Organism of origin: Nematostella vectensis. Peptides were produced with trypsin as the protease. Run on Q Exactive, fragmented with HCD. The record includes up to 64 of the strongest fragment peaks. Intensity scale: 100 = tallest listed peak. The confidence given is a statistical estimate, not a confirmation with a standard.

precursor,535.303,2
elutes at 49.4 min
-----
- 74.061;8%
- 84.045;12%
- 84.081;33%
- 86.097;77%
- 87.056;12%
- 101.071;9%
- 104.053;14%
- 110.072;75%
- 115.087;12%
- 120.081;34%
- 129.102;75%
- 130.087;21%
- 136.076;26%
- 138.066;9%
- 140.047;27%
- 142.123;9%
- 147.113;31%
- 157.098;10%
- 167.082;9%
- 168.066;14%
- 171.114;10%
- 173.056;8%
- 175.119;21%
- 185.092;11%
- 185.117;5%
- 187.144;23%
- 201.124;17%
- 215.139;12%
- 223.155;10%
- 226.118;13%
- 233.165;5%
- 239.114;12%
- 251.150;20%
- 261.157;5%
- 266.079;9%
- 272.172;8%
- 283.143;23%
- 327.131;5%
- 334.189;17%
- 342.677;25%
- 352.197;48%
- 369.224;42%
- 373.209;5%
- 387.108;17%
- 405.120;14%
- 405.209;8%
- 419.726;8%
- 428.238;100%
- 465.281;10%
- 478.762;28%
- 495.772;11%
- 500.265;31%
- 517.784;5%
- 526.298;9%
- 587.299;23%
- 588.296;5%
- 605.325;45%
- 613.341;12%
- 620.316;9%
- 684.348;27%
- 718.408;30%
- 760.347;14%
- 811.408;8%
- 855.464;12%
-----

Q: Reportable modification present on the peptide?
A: None to report.

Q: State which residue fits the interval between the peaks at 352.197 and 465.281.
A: For a gap of 113.084, the match is leucine or isoleucine (L/I), with residue mass 113.084.

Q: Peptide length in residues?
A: 10 amino acid residues.

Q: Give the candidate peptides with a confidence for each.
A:
1) LTHLSLSGNK: secure

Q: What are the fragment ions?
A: y1 147.11, y2 261.16, y4 405.21, y6 605.33, y7 718.41, y8 855.46, y8^2 428.24, y9^2 478.76, b2 215.14, b3 352.20, b4 465.28, y1-18 129.10, y1-17 130.09, y6-17 588.30, y8-17^2 419.73, b3-18 334.19, a2 187.14, precursor-18^2 526.30, int(LS) 201.12, int(HL-28) 223.16, int(TH) 239.11, int(HL) 251.15, imm. T 74.06, imm. K-17 84.08, imm. L/I 86.10, imm. N 87.06, imm. H 110.07